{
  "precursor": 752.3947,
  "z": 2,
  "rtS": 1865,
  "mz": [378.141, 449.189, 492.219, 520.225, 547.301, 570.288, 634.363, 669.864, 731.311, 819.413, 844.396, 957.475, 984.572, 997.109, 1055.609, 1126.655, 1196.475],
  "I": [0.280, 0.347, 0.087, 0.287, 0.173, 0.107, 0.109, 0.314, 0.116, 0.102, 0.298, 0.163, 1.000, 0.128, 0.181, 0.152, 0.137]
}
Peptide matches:
1. (fo)-HPDAAPNLIVTEAK | very likely, 90%
Chemical formula: C66H106N18O22; Monoisotopic mass: 1502.7729 Da; Precursor error: +1.3 ppm; Intensity explained: 79%; Bond coverage: 7 of 13; Neutral mass: 1502.775 Da; Residues whose order the peaks leave open: P2-D3, P6-N7, V10-K14
Fragment annotation: 547.301 y5+ | 984.572 y9+ | 1055.609 y10+ | 1126.655 y11+ | 669.864 y13++ | 378.141 b3+ | 520.225 b5+ | 731.311 b7+ | 844.396 b8+ | 957.475 b9+ | 570.288 b11-H2O++ | 492.219 a5+

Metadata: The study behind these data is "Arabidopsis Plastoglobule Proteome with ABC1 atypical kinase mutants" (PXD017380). Sample source (organism): Arabidopsis thaliana. Experimental condition: strain: Col-0; time: 2.5 weeks growth; medium: soil, 16 hour photoperiod. Peptides were produced with trypsin as the protease. For these measurements the instrument was Q Exactive.